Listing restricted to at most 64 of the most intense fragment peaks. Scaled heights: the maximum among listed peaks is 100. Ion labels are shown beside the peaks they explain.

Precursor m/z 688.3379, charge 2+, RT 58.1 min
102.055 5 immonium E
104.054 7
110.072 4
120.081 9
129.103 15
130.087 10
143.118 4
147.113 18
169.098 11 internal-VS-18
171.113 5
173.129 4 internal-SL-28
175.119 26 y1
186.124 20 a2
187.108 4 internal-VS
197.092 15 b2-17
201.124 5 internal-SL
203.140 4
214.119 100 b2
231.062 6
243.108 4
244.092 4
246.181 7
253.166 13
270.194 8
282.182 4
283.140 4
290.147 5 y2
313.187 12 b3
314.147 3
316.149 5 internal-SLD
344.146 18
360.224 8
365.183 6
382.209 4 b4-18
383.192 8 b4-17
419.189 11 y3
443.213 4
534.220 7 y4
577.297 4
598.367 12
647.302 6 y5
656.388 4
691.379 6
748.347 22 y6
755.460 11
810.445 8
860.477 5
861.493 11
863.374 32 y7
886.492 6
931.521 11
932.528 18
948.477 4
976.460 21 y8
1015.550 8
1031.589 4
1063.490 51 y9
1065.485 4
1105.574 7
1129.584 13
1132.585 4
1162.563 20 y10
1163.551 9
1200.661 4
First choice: VNVSLDTLDEDR [99%]
Mods: none; Formula: C56H94N16O24; Theoretical neutral mass: 1374.6627 Da; Share of listed intensity explained: 55%; Backbone bonds with an ion: 10 of 11; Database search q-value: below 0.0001; Species: Paracoccus denitrificans; Observed mass: 1374.661 Da

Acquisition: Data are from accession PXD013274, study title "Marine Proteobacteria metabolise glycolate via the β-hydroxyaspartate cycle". The material is from Paracoccus denitrificans PD1222. Conditions of this sample: strain: PD1222; material: cells; time: mid-exponential phase; extract: SDS lysate, tryptic peptides (SP3). Protease for the digest: trypsin. Source instrument: Q Exactive.